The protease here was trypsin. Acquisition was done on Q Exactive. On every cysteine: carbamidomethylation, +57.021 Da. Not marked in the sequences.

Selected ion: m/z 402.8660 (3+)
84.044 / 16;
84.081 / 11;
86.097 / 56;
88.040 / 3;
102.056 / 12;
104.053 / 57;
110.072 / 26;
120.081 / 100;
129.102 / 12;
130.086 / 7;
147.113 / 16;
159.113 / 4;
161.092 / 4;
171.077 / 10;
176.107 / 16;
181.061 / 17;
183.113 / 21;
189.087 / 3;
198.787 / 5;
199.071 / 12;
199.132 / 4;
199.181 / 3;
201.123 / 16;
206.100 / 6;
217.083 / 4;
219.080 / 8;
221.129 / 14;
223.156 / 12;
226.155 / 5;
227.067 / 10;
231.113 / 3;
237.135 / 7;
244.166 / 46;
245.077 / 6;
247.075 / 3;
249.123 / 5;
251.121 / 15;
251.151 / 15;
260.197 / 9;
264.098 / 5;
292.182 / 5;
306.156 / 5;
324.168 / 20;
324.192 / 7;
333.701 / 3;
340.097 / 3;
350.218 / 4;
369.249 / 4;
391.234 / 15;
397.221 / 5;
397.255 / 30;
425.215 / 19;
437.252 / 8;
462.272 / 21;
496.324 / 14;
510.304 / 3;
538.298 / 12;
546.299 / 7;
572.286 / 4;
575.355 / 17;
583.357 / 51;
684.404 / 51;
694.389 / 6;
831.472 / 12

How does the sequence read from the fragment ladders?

Precursor m/z 402.8660 at 3+ works out to 1205.576 Da neutral mass.

y series read C-terminus first; origin at water plus a proton (19.018):
y1 147.113: +128.095 = K
y2 260.197: +113.084 = L/I
y3 397.255: +137.058 = H
y4 496.324: +99.069 = V
y5 583.357: +87.033 = S
y6 684.404: +101.047 = T
y7 831.472: +147.068 = F
From the last y ion to the whole peptide (MH+): 375.11 = an unassigned stretch

These singly charged ions give only part of the sequence: [375.11 Da]FTSVHLK. Each L may be isoleucine.

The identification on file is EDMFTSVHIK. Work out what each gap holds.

Gap 375.11 -> EDM (375.110)
Its calculated mass is 1205.575 Da, and the precursor gives 1205.576.

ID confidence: 99%
Fragment assignments:
Imm-E-H2O 84.04
Imm-K-NH3 84.08
Imm-L/I 86.10
Imm-D 88.04
a1 102.06
Imm-M 104.05
Imm-H 110.07
Imm-F 120.08
y1-H2O 129.10
y1-NH3 130.09
y1 147.11
internal TS-CO 161.09
internal TS-H2O 171.08
internal TS 189.09
y3 2+ 199.13
a2 217.08
internal DM-CO 219.08
internal FT-CO 221.13
internal HI-CO 223.16
b2-H2O 227.07
internal FT-H2O 231.11
internal VH 237.14
b2 245.08
internal DM 247.08
internal FT 249.12
internal HI 251.15
y2 260.20
y5 2+ 292.18
internal SVH-H2O 306.16
internal SVH 324.17
y6-H2O 2+ 333.70
internal VHI 350.22
y3 397.26
internal TSVH 425.22
internal SVHI 437.25
y4 496.32
y5 583.36
y6 684.40
y7 831.47